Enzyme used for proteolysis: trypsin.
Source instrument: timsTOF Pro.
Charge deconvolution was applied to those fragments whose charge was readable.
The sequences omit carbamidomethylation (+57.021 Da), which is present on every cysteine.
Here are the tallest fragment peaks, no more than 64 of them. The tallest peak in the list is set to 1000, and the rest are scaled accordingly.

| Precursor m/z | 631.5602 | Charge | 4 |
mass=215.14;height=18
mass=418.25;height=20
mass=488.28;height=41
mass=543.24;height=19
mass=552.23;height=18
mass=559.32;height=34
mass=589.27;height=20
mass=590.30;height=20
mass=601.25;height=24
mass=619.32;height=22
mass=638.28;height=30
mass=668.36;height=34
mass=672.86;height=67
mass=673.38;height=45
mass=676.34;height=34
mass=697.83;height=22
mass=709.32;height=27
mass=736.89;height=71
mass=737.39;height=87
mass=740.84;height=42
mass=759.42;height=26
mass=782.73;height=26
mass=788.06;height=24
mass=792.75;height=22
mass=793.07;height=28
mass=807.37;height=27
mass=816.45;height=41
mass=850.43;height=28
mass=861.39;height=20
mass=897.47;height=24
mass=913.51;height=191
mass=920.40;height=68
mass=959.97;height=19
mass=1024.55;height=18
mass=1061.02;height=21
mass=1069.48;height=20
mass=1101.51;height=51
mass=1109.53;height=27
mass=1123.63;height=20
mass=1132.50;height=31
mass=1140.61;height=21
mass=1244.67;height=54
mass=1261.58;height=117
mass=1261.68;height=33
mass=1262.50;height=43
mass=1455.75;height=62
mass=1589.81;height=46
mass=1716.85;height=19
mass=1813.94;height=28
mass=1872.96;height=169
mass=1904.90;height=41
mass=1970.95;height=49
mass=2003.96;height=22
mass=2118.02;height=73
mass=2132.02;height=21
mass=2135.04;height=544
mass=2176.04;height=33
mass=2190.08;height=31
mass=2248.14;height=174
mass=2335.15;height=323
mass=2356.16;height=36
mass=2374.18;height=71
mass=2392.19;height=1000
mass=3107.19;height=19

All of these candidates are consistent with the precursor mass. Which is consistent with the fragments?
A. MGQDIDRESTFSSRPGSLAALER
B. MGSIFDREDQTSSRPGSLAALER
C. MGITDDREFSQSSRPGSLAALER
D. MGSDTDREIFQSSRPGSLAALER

Answer: B
The matched b and y ions number 7 for A, 14 for B, 8 for C and 8 for D.

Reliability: 0.99
Fragment ions:
y22 2392.19
y19 2135.04
y21 2335.15
y9 913.51
y20 2248.14
y17 1872.96
y14^2+ 13C 737.39
y19-NH3 2118.02
y14^2+ 736.89
y22-H2O 2374.18
y13^2+ 672.86
y14-NH3 1455.75
y18-NH3 1970.95
y8 816.45
y4 488.28
y5 559.32
y16-NH3^2+ 850.43
b7 807.37
y7 759.42
y16 1716.85